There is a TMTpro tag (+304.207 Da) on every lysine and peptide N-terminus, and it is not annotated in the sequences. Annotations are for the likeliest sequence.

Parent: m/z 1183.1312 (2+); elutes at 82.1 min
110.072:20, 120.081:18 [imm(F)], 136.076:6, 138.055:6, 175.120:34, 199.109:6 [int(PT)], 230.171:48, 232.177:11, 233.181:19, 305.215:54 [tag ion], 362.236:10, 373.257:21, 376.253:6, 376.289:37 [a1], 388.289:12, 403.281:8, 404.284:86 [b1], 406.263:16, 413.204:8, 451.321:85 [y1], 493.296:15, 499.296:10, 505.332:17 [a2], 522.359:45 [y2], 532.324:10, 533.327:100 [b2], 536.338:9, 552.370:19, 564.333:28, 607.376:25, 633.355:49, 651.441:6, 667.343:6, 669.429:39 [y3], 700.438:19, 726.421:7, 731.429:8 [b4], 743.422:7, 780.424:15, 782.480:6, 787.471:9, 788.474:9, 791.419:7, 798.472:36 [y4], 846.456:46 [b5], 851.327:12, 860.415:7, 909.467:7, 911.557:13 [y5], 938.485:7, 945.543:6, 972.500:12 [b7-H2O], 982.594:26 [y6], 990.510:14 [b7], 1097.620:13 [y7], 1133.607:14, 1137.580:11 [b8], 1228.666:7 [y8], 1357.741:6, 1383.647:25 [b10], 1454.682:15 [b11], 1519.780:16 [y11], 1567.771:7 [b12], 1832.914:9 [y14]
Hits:
1. VEPTDGSFMDAIEFAK | 0.90
Formula: C94[13C]14H167N19[15N]4O33S
Matched intensity: 58%
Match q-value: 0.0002
Organism: Mus musculus
Stretches of unproven order: P3-T4, G6-S7

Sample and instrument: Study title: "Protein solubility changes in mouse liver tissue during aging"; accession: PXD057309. Species: Mus musculus. Recorded for this sample: run type: fraction series; material: liver; fraction: 40. Cleaved with trypsin. Spectra were recorded on Orbitrap Exploris 480 using HCD fragmentation.